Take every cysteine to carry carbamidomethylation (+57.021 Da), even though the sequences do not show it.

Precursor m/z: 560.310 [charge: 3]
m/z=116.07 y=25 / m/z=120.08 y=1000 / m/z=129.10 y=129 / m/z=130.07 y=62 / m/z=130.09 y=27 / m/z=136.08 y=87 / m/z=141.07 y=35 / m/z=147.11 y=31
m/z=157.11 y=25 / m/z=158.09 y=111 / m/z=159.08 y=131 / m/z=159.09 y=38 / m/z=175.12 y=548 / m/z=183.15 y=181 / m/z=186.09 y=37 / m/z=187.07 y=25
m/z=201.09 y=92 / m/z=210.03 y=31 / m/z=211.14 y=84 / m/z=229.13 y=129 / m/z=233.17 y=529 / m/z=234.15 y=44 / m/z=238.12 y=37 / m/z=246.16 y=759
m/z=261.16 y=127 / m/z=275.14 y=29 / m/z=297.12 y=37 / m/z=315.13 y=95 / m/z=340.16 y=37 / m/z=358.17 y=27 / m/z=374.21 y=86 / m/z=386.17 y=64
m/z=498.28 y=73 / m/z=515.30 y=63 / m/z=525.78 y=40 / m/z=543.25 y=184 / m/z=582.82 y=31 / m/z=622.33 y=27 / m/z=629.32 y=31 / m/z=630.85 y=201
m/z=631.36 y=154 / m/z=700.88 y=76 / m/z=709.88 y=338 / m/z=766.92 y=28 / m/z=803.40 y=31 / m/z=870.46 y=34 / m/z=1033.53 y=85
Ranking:
1) FLGTPIYLQMPSRR (0.90)
Calculated mass: 1677.9025 Da | Share of listed intensity explained: 63% | Bonds covered: 5 of 13 | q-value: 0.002 | From protein: D-3-phosphoglycerate dehydrogenase (BN1205_091750, B9PNE7) | Residues: 458-471 | Precursor neutral mass: 1677.908 Da | Residues the ladder does not order: F1-L2, G3-T4, P5-I6, Y7-M10, P11-R13
Assignments: 175.12 (y(1)+), 515.30 (y(4)+), 525.78 (y(8)++), 630.85 (y(10)++), 709.88 (y(12)++), 261.16 (b(2)+), 157.11 (y(1)-H2O+), 158.09 (y(1)-NH3+), 629.32 (y(5)-NH3+), 870.46 (y(7)-NH3+), 1033.53 (y(8)-NH3+), 622.33 (y(10)-NH3++), 700.88 (y(12)-H2O++), 233.17 (a(2)+), 141.07 (GT-H2O internal), 159.08 (GT internal), 183.15 (PI-CO internal), 211.14 (PI internal), 374.21 (PIY internal), 120.08 (imm. F), 136.08 (imm. Y)

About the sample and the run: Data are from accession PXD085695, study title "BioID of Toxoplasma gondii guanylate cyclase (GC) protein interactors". organism=Toxoplasma gondii RH. Conditions of this sample: strain: RH; material: tachyzoites (purified from human foreskin fibroblasts); treatment: biotin 160 µM; time: 18 h; medium: D10 medium on human foreskin fibroblasts; extract: streptavidin pull-down of biotinylated proteins, on-bead trypsin digest. Digested with trypsin. Tandem mass spectra were obtained on Q Exactive.